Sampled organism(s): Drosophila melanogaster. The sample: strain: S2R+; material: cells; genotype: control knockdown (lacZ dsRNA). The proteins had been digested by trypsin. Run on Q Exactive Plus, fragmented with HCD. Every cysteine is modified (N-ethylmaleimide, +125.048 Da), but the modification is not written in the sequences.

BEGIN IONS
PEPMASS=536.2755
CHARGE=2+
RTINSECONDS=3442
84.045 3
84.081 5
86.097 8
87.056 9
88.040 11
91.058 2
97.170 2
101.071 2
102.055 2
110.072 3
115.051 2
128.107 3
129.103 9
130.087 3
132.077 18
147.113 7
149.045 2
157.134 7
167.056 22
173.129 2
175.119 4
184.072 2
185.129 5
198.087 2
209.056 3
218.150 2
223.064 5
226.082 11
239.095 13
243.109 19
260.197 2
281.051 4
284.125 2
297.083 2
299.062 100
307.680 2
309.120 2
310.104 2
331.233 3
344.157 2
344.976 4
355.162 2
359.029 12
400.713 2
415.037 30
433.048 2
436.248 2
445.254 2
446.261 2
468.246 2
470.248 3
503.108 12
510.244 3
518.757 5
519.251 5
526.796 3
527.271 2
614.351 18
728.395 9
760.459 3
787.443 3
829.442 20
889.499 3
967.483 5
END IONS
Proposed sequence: NQTNPADALK, probability 99%
Elemental formula: C44H74N14O17; Calculated monoisotopic mass: 1070.5356 Da; Share of listed intensity explained: 34%; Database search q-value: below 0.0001; Taxon: Drosophila melanogaster
Assigned peaks:
147.113,y1
260.197,y2
331.233,y3
446.261,y4
614.351,y6
307.680,y6(2+)
728.395,y7
829.442,y8
243.109,b2
344.157,b3
129.103,y1-H2O
130.087,y1-NH3
470.248,y9-H2O(2+)
226.082,b2-NH3
87.056,a1
527.271,precursor-H2O(2+)
284.125,internal PAD
355.162,internal PADA
468.246,internal PADAL
84.045,imm Q-NH3
84.081,imm K-NH3
86.097,imm L/I
88.040,imm D
101.071,imm Q